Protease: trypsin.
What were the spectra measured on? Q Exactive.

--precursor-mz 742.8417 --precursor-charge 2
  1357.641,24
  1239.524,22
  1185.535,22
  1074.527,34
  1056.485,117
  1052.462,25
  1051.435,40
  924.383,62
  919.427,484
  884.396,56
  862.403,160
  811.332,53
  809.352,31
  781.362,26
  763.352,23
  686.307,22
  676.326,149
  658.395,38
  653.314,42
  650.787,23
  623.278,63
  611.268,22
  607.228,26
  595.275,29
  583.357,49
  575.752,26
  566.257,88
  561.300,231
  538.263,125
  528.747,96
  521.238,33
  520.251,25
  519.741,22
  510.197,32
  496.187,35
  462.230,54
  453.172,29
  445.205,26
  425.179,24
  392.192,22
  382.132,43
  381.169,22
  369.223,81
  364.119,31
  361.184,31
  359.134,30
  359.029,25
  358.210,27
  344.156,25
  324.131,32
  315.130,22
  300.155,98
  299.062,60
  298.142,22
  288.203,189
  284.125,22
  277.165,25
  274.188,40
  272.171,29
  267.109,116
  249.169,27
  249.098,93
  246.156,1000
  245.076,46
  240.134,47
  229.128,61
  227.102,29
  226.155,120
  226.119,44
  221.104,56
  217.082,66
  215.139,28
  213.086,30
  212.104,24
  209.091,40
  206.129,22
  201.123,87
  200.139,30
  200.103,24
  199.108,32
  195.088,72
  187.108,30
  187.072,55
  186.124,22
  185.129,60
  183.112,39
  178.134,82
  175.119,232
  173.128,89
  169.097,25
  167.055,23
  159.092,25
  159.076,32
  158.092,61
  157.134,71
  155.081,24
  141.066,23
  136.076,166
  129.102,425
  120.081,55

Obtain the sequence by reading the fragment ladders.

Precursor: m/z 742.8417; charge: 2+; neutral mass: 1483.669 Da.

y ladder, starting at 19.018 for water plus a proton, read from the C-terminus:
y1 175.119: +156.101 = R
y2 246.156: +71.037 = A
y3 361.184: +115.028 = D
y4 462.230: +101.046 = T
y5 561.300: +99.070 = V
y6 676.326: +115.026 = D
y7 862.403: +186.077 = W
y8 919.427: +57.024 = G
y9 1056.485: +137.058 = H
y10 1185.535: +129.050 = E
Going from the last y ion to the whole peptide (MH+): 299.14 = an unassigned stretch

b series, read from the N-terminus, starting from a proton (1.007):
b2 185.129: +184.122 = a gap that may be A + L/I (this step gives no order)
b3 300.155: +115.026 = D
b5 566.257: +266.102 = a gap that may be E + H (this step gives no order)
b6 623.278: +57.021 = G
b7 809.352: +186.074 = W
b8 924.383: +115.031 = D
b(n) 1239.524: +315.141 = a gap that may be E + W (this step gives no order)
What remains between the final b ion and the whole peptide (MH+, less water)? 227.14 = a gap that may be A + R, or L/I + N, or Q + V (this step gives no order)

What the steps support is (184.122 Da)DEHGWDVTDAR; they leave the rest open.

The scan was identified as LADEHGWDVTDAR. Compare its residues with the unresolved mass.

LA weighs 184.121, for the gap of 184.122.
Whole peptide: calculated 1483.669 Da, measured 1483.669.

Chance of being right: 99%
Fragment assignments:
| m/z | ion |
|---|---|
| 157.134 | a2 |
| 158.092 | y1-NH3 |
| 159.076 | internal AD-CO |
| 159.092 | immonium W |
| 173.128 | internal VT-CO |
| 175.119 | y1 |
| 183.112 | internal VT-H2O |
| 185.129 | b2 |
| 187.072 | internal AD |
| 195.088 | internal HG |
| 201.123 | internal VT |
| 217.082 | internal TD |
| 229.128 | y2-NH3 |
| 245.076 | internal DE |
| 246.156 | y2 |
| 249.098 | internal EH-H2O |
| 267.109 | internal EH |
| 300.155 | b3 |
| 324.131 | internal EHG |
| 344.156 | y3-NH3 |
| 359.134 | internal GWD |
| 361.184 | y3 |
| 381.169 | internal HGW |
| 445.205 | y4-NH3 |
| 453.172 | internal ADEH |
| 462.230 | y4 |
| 519.741 | y9-H2O 2+ |
| 528.747 | y9 2+ |
| 538.263 | a5 |
| 561.300 | y5 |
| 566.257 | b5 |
| 611.268 | b11-H2O 2+ |
| 623.278 | b6 |
| 650.787 | y11 2+ |
| 676.326 | y6 |
| 686.307 | y12 2+ |
| 781.362 | a7 |
| 809.352 | b7 |
| 862.403 | y7 |
| 919.427 | y8 |
| 924.383 | b8 |
| 1056.485 | y9 |
| 1185.535 | y10 |
| 1239.524 | b11 |